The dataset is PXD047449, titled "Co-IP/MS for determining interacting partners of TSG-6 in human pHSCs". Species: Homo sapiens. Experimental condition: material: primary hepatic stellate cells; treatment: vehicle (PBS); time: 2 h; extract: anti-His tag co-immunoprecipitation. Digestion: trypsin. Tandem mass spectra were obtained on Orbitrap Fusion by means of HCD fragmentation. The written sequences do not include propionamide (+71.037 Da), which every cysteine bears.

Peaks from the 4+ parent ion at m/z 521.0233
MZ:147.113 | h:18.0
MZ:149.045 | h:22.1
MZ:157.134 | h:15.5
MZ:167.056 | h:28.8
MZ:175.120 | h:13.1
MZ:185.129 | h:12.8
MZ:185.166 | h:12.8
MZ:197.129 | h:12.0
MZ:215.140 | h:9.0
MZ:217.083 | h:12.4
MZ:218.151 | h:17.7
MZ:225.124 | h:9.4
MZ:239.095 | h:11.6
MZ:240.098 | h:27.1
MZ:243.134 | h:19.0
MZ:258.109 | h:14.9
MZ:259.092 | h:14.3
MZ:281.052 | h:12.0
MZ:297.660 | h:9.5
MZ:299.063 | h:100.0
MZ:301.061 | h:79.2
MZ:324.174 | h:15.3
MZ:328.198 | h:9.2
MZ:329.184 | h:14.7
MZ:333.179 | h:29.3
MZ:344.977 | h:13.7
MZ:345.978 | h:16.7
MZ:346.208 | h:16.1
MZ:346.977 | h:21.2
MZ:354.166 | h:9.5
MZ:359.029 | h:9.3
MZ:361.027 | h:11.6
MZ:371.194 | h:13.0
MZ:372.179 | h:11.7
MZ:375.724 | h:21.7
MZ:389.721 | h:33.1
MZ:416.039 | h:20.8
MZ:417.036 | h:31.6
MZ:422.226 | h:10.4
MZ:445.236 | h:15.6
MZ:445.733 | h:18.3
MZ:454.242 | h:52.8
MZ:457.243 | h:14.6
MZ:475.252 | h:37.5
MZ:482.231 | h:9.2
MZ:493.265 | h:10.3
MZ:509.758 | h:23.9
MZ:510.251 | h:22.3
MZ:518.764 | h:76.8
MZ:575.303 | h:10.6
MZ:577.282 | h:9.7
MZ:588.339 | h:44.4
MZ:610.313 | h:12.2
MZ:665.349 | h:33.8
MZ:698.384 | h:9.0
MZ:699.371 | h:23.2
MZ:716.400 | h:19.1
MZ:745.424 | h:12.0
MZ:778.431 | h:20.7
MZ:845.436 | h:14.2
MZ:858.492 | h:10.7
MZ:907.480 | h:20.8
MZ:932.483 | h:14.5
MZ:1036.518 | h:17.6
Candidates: {"QRHATALEELSEQLEQAK": 0.99}
PTMs: none; Elemental formula: C87H145N27O32; Error: +4.4 ppm; Share of listed intensity explained: 65%; Source protein: Myosin-10 (MYH10, P35580); Observed mass: 2080.064 Da
What each peak is: y1 = 147.11, AL-CO internal = 157.13, AL internal = 185.13, LE-CO internal = 215.14, SE internal = 217.08, y2 = 218.15, LE-H2O internal = 225.12, EQ-H2O internal = 240.10, LE internal = 243.13, EQ internal = 258.11, EE internal = 259.09, b5 2+ = 297.66, b6-H2O 2+ = 324.17, y3-H2O = 328.20, y3-NH3 = 329.18, b6 2+ = 333.18, y3 = 346.21, LEE-H2O internal = 354.17, EQL internal = 371.19, LEE internal = 372.18, b7 2+ = 389.72, b3 = 422.23, b8-H2O 2+ = 445.24, b8-NH3 2+ = 445.73, b8 2+ = 454.24, y4-H2O = 457.24, y4 = 475.25, b4 = 493.27, b9-H2O 2+ = 509.76, b9-NH3 2+ = 510.25, b9 2+ = 518.76, b10 2+ = 575.30, b5-NH3 = 577.28, y5 = 588.34, b11-NH3 2+ = 610.31, b6 = 665.35, y6-H2O = 698.38, y6-NH3 = 699.37, y6 = 716.40, b7 = 778.43, y7 = 845.44, b8 = 907.48, y8 = 932.48, b9 = 1036.52